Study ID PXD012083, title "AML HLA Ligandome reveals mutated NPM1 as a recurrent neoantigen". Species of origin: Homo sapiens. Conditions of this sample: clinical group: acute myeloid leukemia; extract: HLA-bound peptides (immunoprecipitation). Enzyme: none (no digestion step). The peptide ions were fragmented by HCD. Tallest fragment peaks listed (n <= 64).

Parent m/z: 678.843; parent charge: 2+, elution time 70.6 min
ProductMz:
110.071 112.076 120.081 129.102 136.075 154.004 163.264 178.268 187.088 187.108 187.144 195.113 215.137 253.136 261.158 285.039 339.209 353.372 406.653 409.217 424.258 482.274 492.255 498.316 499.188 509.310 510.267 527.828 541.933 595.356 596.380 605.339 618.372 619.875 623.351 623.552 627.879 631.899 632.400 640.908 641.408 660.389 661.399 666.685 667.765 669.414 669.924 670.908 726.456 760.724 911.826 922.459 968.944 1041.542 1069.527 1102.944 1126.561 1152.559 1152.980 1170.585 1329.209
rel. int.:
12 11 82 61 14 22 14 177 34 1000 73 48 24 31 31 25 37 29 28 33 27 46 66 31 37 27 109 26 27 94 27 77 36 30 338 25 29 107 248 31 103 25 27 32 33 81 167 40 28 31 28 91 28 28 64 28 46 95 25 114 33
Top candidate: TLASHLPSDFTPA - high
Mods: none | Calculated mass: 1355.6721 Da | Bond coverage: 6 of 12 | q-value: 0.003 | Protein's organism: Bos taurus | Observed mass: 1355.671 Da
Marked peaks: 110.071: immonium H | 120.081: immonium F | 187.108: y2 | 187.144: a2 | 215.137: b2 | 409.217: LASH internal | 482.274: a5 | 492.255: b5-H2O | 510.267: b5 | 595.356: a6 | 605.339: b6-H2O | 623.351: b6 | 922.459: b9 | 1041.542: a10 | 1069.527: b10 | 1152.559: b11-H2O | 1170.585: b11